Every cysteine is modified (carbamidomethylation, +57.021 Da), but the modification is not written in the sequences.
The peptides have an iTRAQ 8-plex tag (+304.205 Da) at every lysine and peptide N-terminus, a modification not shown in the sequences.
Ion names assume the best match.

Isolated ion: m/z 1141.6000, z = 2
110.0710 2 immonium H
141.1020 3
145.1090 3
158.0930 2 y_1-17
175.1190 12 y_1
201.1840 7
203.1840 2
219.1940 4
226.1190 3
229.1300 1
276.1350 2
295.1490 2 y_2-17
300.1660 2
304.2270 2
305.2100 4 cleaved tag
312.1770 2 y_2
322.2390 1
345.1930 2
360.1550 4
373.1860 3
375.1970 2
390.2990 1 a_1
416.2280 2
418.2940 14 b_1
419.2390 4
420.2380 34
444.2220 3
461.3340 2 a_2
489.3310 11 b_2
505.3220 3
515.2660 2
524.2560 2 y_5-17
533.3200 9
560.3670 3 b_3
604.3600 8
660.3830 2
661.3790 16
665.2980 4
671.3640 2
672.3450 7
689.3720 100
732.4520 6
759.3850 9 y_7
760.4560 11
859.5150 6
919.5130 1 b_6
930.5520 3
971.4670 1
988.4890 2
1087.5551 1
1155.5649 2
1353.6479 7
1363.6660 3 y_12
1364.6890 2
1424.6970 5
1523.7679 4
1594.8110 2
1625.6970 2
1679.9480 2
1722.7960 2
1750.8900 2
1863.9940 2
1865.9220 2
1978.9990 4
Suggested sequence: LAAPFDLYVNDAFGTAHR (very likely)
Mods: only the fixed ones; Molecular formula: C98[13C]7H156N27[15N]O29; Explained intensity: 19%; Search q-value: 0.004; Protein match: Phosphoglycerate kinase (PGK1, Q9M7P7); Protein positions: 177-194; Organism: Phaeodactylum tricornutum; Order taken from the database: P4-D6, L7-D11, A12-A16

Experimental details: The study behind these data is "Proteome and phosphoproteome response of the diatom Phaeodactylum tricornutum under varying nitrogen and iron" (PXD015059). The sample was prepared from Phaeodactylum tricornutum. Experimental condition: material: cells. The sample was digested using trypsin. MS/MS acquired on LTQ Orbitrap Velos.